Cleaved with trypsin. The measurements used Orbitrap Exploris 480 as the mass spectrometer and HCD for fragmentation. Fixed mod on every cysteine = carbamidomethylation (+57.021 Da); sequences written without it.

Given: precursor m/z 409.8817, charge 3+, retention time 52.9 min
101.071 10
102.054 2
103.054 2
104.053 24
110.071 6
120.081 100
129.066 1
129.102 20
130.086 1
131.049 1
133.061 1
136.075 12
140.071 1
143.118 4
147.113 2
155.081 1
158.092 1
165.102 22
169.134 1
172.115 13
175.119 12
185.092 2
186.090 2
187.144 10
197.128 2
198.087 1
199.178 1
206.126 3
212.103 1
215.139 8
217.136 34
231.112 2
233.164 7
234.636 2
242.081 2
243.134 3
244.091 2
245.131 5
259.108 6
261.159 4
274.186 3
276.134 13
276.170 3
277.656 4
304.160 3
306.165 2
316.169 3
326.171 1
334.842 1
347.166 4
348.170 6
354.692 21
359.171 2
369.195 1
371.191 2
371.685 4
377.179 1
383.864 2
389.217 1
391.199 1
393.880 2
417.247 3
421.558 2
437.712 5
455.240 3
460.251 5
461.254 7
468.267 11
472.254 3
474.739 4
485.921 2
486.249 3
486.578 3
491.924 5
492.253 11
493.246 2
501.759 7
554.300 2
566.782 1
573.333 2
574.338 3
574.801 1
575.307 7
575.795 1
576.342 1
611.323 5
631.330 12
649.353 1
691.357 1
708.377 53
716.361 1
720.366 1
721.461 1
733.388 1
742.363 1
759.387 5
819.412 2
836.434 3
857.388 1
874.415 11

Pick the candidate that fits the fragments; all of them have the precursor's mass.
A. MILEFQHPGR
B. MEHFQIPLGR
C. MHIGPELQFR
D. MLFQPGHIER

Answer: D (MLFQPGHIER). Per candidate, the matched b and y ions number 5 for A, 1 for B, 1 for C and 12 for D.

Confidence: firm
Matched peaks:
101.071 → imm Q
102.054 → imm E
104.053 → imm M
110.071 → imm H
120.081 → imm F
155.081 → int. PG
158.092 → y1-NH3
175.119 → y1
215.139 → int. IE-CO
217.136 → a2
233.164 → int. LF-CO
243.134 → int. IE
245.131 → b2
261.159 → int. LF
276.134 → int. FQ
277.656 → y4 2+
304.160 → y2
306.165 → y5 2+
354.692 → y6 2+
389.217 → int. LFQ
417.247 → y3
492.253 → y8 2+
554.300 → y4
611.323 → y5
691.357 → y6-NH3
708.377 → y6
819.412 → y7-NH3
836.434 → y7